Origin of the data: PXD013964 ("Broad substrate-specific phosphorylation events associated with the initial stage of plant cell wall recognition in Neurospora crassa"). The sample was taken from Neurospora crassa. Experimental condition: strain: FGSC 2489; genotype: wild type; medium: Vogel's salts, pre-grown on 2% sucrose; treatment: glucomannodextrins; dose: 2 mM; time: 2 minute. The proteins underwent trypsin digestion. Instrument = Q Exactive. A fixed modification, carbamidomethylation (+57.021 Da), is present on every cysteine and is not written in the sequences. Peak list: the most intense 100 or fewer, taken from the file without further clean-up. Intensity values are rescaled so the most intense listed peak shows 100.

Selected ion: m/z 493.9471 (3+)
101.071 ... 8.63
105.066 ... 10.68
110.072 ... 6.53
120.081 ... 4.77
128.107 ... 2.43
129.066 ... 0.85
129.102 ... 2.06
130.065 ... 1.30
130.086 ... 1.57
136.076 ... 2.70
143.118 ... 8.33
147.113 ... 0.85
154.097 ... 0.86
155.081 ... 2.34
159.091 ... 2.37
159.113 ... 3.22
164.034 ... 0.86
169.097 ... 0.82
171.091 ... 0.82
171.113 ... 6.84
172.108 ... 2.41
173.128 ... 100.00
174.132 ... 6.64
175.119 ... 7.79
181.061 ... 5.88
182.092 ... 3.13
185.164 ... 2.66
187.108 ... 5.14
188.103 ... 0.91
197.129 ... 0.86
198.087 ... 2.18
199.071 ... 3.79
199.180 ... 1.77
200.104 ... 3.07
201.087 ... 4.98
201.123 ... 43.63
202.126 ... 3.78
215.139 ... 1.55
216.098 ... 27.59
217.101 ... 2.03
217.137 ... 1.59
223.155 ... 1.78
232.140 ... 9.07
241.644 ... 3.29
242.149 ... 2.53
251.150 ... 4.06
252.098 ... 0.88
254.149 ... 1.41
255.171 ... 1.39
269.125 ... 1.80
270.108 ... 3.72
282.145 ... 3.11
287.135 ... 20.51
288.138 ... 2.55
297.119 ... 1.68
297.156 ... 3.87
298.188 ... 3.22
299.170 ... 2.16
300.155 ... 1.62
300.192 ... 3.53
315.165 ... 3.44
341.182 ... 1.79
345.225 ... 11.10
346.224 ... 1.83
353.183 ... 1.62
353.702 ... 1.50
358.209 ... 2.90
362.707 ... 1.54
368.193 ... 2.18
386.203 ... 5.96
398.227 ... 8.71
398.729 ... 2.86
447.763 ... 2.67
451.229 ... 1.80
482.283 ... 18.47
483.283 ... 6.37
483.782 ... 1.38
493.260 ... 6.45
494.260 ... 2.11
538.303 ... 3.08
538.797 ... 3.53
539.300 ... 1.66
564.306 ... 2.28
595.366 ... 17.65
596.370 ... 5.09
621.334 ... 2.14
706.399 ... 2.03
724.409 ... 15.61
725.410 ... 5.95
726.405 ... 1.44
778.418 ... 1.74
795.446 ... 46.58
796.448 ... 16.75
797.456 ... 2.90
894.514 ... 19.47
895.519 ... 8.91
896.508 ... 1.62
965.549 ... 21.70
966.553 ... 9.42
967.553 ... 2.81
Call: SLVSQAVAEIHLGR
How sure: 99%
Formula: C64H110N20O20
Calculated mass: 1478.8205 Da
Intensity explained: 86%
Backbone bonds with an ion: 11 of 13
Protein match: Coatomer subunit epsilon (NCU01002, Q1K8E3)
Organism: Neurospora crassa
Neutral mass: 1478.819 Da
Residues the ladder does not order: S1-L2, S4-Q5
Assignments:
| m/z | ion |
|---|---|
| 101.071 | immonium Q |
| 110.072 | immonium H |
| 143.118 | internal AV-CO |
| 159.113 | internal VS-CO |
| 169.097 | internal VS-H2O |
| 171.113 | internal AV |
| 172.108 | internal QA-CO |
| 173.128 | a2 |
| 174.132 | a2 iso1 |
| 175.119 | y1 |
| 187.108 | internal VS |
| 188.103 | internal SQ-CO |
| 198.087 | internal SQ-H2O |
| 200.104 | internal QA |
| 201.087 | internal AE |
| 201.123 | b2 |
| 202.126 | b2 iso1 |
| 216.098 | internal SQ |
| 217.101 | internal SQ iso1 |
| 223.155 | internal IH-CO |
| 232.140 | y2 |
| 241.644 | y4++ |
| 242.149 | internal AVA |
| 251.150 | internal IH |
| 269.125 | internal SQA-H2O |
| 282.145 | internal VAE-H2O |
| 287.135 | internal SQA |
| 288.138 | internal SQA iso1 |
| 297.156 | internal VSQ-H2O |
| 298.188 | y5++ |
| 299.170 | internal QAV |
| 300.155 | internal VAE |
| 300.192 | b3 |
| 315.165 | internal VSQ |
| 345.225 | y3 |
| 353.702 | y6-H2O++ |
| 362.707 | y6++ |
| 386.203 | internal VSQA |
| 398.227 | y7++ |
| 398.729 | y7++ iso1 |
| 447.763 | y8++ |
| 451.229 | internal AEIH |
| 482.283 | y4 |
| 483.283 | y4 iso1 |
| 538.303 | y10-H2O++ |
| 538.797 | y10-NH3++ |
| 539.300 | y10-NH3++ iso1 |
| 595.366 | y5 |
| 596.370 | y5 iso1 |
| 706.399 | y6-H2O |
| 724.409 | y6 |
| 725.410 | y6 iso1 |
| 778.418 | y7-NH3 |
| 795.446 | y7 |
| 796.448 | y7 iso1 |
| 797.456 | y7 iso2 |
| 894.514 | y8 |
| 895.519 | y8 iso1 |
| 965.549 | y9 |
| 966.553 | y9 iso1 |
| 967.553 | y9 iso2 |